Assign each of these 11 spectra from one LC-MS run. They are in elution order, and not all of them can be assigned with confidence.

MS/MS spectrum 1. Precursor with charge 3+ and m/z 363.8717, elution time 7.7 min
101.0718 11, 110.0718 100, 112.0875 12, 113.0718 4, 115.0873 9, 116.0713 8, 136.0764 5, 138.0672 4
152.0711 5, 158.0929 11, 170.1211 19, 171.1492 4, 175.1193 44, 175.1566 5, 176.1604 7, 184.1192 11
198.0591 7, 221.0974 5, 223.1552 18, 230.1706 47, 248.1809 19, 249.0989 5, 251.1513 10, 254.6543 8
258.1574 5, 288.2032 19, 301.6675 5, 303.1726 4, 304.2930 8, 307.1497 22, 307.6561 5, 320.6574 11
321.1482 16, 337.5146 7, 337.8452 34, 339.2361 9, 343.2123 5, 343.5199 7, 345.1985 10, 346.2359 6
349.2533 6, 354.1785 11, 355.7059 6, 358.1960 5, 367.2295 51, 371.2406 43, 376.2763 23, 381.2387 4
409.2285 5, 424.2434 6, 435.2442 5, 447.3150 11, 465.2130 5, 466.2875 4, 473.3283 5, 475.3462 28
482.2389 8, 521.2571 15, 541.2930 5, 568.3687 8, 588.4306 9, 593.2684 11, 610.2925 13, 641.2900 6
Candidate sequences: none found

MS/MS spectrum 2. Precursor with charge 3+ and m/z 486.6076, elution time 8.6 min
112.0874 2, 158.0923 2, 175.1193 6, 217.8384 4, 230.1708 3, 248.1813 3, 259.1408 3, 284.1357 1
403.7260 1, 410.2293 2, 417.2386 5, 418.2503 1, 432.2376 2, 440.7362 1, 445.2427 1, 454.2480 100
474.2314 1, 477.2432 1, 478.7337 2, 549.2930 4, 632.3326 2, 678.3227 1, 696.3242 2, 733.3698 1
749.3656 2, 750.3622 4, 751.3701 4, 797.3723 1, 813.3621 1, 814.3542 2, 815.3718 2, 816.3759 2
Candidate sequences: unidentified

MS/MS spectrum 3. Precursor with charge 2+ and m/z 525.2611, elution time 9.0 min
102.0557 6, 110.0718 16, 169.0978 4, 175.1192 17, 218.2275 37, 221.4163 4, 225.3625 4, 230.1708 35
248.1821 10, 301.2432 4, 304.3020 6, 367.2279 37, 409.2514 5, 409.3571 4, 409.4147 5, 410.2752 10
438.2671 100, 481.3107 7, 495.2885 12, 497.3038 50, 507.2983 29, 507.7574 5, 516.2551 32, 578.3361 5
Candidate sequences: unknown

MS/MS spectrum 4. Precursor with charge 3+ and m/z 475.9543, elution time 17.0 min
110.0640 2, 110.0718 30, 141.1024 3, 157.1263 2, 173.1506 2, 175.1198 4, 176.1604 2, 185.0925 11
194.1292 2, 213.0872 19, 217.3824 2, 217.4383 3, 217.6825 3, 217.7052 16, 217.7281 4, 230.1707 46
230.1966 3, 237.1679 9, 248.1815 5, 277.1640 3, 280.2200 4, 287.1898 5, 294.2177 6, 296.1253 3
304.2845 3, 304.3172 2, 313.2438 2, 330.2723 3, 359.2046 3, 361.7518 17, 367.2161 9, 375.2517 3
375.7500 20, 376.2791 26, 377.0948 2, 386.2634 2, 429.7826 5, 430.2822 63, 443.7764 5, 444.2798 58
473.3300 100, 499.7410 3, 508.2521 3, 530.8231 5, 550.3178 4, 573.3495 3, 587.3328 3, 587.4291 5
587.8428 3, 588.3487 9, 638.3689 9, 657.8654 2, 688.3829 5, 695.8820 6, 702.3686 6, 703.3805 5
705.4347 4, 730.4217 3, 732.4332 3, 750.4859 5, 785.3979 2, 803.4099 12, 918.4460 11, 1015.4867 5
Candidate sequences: not identified

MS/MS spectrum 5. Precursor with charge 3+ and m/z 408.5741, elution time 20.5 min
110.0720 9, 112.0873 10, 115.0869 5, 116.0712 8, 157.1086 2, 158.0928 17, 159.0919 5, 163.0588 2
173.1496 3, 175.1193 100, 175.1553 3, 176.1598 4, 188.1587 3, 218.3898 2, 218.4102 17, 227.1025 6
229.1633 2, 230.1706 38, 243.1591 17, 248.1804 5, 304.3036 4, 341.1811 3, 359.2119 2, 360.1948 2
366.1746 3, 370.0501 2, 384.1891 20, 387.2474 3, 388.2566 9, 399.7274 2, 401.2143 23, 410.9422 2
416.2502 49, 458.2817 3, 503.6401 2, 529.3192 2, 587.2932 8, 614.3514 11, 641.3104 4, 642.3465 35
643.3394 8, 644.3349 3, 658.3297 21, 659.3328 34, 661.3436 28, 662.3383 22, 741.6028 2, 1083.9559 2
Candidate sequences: no reliable match

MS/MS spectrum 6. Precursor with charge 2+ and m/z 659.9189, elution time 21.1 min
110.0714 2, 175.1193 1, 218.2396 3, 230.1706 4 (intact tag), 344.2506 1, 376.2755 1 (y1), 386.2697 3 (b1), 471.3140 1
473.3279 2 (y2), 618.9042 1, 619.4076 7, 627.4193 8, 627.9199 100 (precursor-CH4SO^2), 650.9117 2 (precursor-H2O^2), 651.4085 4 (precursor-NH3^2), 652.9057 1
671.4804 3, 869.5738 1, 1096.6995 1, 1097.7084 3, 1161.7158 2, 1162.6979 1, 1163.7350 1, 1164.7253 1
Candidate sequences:
1) (tmt)-RVTIM(ox)PK(tmt) - toss-up

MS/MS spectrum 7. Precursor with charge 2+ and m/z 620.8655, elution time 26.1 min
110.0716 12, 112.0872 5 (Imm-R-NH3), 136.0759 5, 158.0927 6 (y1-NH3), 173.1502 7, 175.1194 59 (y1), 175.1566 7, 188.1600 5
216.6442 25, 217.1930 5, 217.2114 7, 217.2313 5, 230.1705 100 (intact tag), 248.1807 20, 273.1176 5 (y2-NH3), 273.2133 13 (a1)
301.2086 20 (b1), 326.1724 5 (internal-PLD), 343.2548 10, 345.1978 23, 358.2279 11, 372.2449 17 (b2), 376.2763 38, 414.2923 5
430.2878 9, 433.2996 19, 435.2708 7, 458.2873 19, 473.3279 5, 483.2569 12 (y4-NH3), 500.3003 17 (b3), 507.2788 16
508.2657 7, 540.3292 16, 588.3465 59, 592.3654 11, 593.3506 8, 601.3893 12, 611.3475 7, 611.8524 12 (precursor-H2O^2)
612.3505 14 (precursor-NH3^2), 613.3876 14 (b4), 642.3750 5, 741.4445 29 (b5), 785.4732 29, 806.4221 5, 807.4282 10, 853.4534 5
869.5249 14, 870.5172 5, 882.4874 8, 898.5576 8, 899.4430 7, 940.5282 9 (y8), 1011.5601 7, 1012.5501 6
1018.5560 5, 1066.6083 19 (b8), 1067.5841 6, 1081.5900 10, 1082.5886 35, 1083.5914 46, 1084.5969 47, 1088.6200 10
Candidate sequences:
1) (tmt)-AAQLQPLDR - likely

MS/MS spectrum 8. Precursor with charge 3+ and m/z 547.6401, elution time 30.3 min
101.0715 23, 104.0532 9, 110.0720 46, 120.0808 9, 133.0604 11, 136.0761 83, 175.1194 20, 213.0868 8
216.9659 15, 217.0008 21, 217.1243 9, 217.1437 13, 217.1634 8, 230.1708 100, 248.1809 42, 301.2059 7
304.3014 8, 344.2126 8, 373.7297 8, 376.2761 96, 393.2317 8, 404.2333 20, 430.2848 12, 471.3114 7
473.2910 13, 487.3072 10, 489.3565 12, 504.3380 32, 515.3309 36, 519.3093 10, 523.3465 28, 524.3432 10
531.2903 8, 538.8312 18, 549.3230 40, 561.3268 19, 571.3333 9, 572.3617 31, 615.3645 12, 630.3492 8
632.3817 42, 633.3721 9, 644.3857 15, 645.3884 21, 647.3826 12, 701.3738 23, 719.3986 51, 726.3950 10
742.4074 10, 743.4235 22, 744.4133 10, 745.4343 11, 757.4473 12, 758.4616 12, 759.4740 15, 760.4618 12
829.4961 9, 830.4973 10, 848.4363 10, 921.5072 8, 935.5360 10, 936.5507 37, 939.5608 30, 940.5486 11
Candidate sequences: unidentified

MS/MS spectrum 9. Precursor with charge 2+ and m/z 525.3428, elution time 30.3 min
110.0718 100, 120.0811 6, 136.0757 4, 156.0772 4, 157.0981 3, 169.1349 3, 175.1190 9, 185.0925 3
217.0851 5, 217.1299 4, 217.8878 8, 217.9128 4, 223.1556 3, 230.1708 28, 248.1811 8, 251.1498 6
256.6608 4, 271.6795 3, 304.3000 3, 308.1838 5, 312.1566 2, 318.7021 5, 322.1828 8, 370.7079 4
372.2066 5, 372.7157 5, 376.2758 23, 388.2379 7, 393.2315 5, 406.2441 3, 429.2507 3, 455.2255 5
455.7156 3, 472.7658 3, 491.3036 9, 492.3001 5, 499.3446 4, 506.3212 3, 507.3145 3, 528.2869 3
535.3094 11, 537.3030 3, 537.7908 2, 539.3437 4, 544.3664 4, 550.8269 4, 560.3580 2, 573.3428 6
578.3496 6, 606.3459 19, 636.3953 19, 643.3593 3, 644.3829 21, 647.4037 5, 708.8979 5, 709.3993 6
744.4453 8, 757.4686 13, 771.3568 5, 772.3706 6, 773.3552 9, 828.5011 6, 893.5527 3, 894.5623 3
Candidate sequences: unknown

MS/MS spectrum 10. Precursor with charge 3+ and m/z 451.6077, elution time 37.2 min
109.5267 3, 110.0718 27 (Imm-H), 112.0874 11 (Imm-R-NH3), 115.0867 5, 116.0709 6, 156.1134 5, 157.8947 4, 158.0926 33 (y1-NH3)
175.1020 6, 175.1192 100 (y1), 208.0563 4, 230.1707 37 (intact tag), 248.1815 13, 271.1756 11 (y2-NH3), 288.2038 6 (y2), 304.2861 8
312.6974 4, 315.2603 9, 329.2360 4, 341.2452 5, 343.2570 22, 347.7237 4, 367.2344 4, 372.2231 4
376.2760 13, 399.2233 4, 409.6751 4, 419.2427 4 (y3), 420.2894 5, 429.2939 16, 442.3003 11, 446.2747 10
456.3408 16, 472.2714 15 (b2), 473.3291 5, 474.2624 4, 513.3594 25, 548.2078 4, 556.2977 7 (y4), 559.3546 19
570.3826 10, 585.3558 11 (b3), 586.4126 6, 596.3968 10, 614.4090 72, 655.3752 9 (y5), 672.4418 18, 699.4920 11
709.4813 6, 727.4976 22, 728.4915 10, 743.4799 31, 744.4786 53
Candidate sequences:
1) (tmt)-NQLIVHMLR - very likely
Mods: a TMT 6/10/11-plex tag on the N-terminus
Calculated mass: 1351.7961 Da
Stretches of unproven order: N1-Q2

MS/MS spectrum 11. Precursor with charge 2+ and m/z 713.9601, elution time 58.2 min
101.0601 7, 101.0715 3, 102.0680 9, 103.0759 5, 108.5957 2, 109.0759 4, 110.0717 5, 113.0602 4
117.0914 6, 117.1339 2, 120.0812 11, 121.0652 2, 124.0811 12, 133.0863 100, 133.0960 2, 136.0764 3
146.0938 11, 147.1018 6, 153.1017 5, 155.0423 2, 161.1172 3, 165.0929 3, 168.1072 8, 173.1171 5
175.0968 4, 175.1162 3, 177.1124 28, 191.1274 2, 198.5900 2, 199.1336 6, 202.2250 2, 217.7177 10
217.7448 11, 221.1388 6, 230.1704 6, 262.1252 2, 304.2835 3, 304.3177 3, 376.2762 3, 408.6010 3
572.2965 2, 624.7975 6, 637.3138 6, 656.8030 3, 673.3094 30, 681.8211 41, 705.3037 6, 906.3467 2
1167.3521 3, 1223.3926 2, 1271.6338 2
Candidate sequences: no reliable match

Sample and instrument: Source organism: Rattus norvegicus. Conditions of this sample: material: adenohypophysis; multiplexed conditions: negative control and GnRH (gonadorelin) treated. Peptides were produced with trypsin as the protease. The mass spectrometer used was Q Exactive HF, with HCD as the fragmentation method.